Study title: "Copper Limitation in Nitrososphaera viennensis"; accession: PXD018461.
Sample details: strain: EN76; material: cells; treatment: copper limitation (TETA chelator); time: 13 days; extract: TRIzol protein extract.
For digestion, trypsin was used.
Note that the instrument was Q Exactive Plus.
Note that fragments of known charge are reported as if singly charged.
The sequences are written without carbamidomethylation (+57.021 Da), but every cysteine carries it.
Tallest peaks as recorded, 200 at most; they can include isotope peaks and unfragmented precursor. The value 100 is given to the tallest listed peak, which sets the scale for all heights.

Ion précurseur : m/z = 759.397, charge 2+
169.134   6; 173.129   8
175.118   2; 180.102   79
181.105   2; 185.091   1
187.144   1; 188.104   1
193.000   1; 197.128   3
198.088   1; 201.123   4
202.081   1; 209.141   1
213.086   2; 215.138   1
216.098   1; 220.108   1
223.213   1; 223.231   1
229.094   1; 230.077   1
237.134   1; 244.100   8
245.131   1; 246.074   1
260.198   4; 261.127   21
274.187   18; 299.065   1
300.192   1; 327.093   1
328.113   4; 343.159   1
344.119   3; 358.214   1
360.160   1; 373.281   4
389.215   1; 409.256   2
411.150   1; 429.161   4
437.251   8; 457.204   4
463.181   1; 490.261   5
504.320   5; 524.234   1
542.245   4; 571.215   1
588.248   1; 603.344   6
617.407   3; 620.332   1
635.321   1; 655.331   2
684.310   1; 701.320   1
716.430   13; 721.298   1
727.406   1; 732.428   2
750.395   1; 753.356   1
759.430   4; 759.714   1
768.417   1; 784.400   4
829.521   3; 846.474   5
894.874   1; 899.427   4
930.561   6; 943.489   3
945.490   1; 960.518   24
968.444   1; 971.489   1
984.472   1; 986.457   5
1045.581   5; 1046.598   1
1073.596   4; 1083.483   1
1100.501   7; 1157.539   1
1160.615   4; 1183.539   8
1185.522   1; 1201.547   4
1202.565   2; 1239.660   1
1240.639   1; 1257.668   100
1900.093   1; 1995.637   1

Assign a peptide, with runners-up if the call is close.
LM[Oxidation]PDDTILITDVR (high)

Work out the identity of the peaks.
* 175.118 = y1
* 185.091 = internal PD-CO
* 187.144 = internal TI-CO
* 197.128 = b2-CH4SO
* 213.086 = internal PD
* 215.138 = internal TI
* 261.127 = b2
* 274.187 = y2
* 328.113 = internal PDD
* 389.215 = y3
* 429.161 = internal PDDT
* 490.261 = y4
* 524.234 = b5-CH4SO
* 542.245 = internal PDDTI
* 603.344 = y5
* 620.332 = y11-H2O++
* 655.331 = internal PDDTIL
* 716.430 = y6
* 750.395 = parent-H2O++
* 829.521 = y7
* 930.561 = y8
* 1045.581 = y9
* 1160.615 = y10
* 1239.660 = y11-H2O
* 1240.639 = y11-NH3
* 1257.668 = y11

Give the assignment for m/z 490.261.
m/z 490.261, ion y4, the last 4 residues (TDVR), charge 1+.

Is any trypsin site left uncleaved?
None.

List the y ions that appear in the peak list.
y1, y2, y3, y4, y5, y6, y7, y8, y9, y10 and y11.